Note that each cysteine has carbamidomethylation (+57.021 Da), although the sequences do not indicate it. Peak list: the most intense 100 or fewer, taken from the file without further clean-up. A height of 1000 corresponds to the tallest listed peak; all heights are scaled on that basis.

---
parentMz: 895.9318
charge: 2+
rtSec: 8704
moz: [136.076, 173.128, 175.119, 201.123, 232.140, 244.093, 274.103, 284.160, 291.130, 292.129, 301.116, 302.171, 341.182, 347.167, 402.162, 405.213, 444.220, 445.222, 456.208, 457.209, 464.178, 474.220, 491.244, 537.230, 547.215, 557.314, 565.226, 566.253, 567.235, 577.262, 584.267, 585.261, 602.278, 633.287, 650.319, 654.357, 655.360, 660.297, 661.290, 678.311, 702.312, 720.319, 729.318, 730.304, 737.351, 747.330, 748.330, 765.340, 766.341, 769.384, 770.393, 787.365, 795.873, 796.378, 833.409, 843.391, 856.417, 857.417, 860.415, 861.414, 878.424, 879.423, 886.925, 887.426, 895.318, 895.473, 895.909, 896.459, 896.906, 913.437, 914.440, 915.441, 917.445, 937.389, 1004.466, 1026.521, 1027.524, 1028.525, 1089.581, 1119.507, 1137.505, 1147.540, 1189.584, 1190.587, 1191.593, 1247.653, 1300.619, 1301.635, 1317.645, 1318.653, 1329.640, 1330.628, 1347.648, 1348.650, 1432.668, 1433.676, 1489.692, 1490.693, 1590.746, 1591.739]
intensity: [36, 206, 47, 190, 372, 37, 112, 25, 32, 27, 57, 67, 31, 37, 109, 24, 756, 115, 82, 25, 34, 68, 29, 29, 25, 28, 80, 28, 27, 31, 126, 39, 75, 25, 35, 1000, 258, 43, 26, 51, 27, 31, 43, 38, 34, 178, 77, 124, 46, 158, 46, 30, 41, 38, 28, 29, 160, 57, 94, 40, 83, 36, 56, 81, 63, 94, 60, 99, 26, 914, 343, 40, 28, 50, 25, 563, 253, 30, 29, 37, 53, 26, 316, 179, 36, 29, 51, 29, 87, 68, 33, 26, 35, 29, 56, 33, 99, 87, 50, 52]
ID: SLTGDQYLGSDPLPDGR
Confidence: very strong
Elemental formula: C76H119N21O29; Monoisotopic mass: 1789.8483 Da; Precursor error: +0.4 ppm; Bonds covered: 14 of 16; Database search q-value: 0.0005; Observed mass: 1789.849 Da
What each peak is: 175.119 = y1, 232.140 = y2, 347.167 = y3, 444.220 = y4, 654.357 = y6, 769.384 = y7, 856.417 = y8, 913.437 = y9, 1026.521 = y10, 1189.584 = y11, 1317.645 = y12, 1432.668 = y13, 1489.692 = y14, 1590.746 = y15, 795.873 = y15 2+, 201.123 = b2, 302.171 = b3, 474.220 = b5, 602.278 = b6, 765.340 = b7, 878.424 = b8, 1137.505 = b11, 1347.648 = b13, 1300.619 = y12-NH3, 650.319 = y12-H2O 2+, 787.365 = y15-NH3 2+, 284.160 = b3-H2O, 341.182 = b4-H2O, 456.208 = b5-H2O, 584.267 = b6-H2O, 747.330 = b7-H2O, 860.415 = b8-H2O, 1004.466 = b10-H2O, 1329.640 = b13-H2O, 1330.628 = b13-NH3, 173.128 = a2, 737.351 = a7, 886.925 = parent-H2O 2+, 887.426 = parent-NH3 2+, 244.093 = int DQ, 274.103 = int TGD, 292.129 = int QY, 301.116 = int GDQ, 402.162 = int TGDQ, 405.213 = int QYL, 464.178 = int GDQY, 136.076 = immonium Y, 445.222 = y4 isotope, 457.209 = b5-H2O isotope, 655.360 = y6 isotope, 748.330 = b7-H2O isotope, 766.341 = b7 isotope, 770.393 = y7 isotope, 796.378 = y15 2+ isotope, 857.417 = y8 isotope, 861.414 = b8-H2O isotope, 879.423 = b8 isotope, 914.440 = y9 isotope, 915.441 = y9 2nd isotope, 1027.524 = y10 isotope, 1028.525 = y10 2nd isotope, 1190.587 = y11 isotope, 1191.593 = y11 2nd isotope, 1318.653 = y12 isotope, 1348.650 = b13 isotope, 1433.676 = y13 isotope, 1490.693 = y14 isotope, 1591.739 = y15 isotope

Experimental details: Conditions of this sample: organism: Synechococcus; treatment: cyanophage infection. Protein cleavage by trypsin. The fragmentation method was HCD, and the measurements were made on Q Exactive.